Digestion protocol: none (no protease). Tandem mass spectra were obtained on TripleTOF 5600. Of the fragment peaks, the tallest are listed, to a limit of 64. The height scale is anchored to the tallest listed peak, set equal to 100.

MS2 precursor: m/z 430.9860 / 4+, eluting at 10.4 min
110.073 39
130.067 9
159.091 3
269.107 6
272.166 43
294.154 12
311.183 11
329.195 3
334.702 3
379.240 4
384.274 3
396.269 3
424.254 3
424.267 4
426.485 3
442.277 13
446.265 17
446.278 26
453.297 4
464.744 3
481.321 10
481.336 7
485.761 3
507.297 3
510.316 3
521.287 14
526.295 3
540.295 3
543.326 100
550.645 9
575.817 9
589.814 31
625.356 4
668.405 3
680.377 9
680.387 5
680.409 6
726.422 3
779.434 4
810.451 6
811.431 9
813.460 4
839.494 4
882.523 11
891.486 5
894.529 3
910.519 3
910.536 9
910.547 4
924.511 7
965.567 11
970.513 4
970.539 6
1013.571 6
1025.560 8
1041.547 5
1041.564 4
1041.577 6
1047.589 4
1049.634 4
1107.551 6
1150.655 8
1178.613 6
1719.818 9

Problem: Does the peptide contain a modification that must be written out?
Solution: None to report.

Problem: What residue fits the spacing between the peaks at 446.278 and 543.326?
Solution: The distance between the peaks is 97.048, which fits the residue mass of proline (P), 97.053.

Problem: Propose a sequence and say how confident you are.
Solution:
* APRKGWTLMHPGRLT | very high

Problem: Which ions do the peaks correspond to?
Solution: y5 (543.326) | y5 2+ (272.166) | imm H (110.073) | b10 2+ (589.814) | y4 (446.278) | b9 2+ (521.287) | PGR internal (311.183) | y14 3+ (550.645) | y7 (811.431) | y9 (1025.560) | y8 (924.511) | MH internal (269.107) | a9 (1013.571) | b10 (1178.613) | y6 (680.387) | b4 (453.297) | b7-H2O (779.434) | PGRL internal (424.267) | PRKGW internal (625.356) | b9 (1041.564) | p-H2O 4+ (426.485) | y5-NH3 (526.295) | b8 (910.519) | imm W (159.091) | b5 (510.316)